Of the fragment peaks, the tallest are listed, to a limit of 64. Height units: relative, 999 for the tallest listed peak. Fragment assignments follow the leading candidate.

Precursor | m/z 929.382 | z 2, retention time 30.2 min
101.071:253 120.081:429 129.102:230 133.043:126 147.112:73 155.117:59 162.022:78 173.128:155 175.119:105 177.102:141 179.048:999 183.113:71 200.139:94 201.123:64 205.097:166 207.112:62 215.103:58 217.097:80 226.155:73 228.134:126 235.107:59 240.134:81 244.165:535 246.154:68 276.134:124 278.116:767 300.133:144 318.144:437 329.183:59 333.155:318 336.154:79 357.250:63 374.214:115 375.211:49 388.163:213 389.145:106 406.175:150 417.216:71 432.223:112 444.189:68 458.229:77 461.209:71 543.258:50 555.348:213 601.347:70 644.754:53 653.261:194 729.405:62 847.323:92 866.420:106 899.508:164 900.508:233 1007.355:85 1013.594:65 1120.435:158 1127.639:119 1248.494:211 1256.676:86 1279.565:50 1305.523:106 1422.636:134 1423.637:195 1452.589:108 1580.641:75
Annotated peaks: [(179.048, "y1"), (278.116, "y2"), (120.081, "immonium F"), (333.155, "internal QGF"), (101.071, "immonium Q"), (388.163, "y3-18"), (1248.494, "b10"), (653.261, "b11^2+"), (1120.435, "b9"), (406.175, "y3"), (133.043, "immonium C(cam)"), (432.223, "internal GFQV"), (1452.589, "b12"), (1305.523, "b11"), (389.145, "y3-17"), (847.323, "b7"), (1007.355, "b8"), (240.134, "b2-18"), (458.229, "b4"), (1580.641, "b13"), (329.183, "b3"), (644.754, "b11-17^2+")]
Possible peptides:
- KEAENC(cam)DC(cam)LQGFQVC(cam), probability 0.99
Modifications: carbamidomethylation on C6, carbamidomethylation on C8 and carbamidomethylation on C15 | Molecular formula: C74H116N22O28S3 | Monoisotopic mass: 1856.7492 Da | Bond coverage: 10 of 14 | Neutral mass: 1856.749 Da

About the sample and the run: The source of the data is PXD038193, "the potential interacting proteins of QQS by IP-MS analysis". The sample material stems from Arabidopsis thaliana. Recorded for this sample: material: anthers; time: flower stage 12-15; genotype: QQS overexpression (35S:QQS-Flag); extract: anti-FLAG immunoprecipitation. Digestion: trypsin. Acquisition details: instrument LTQ, fragmentation HCD.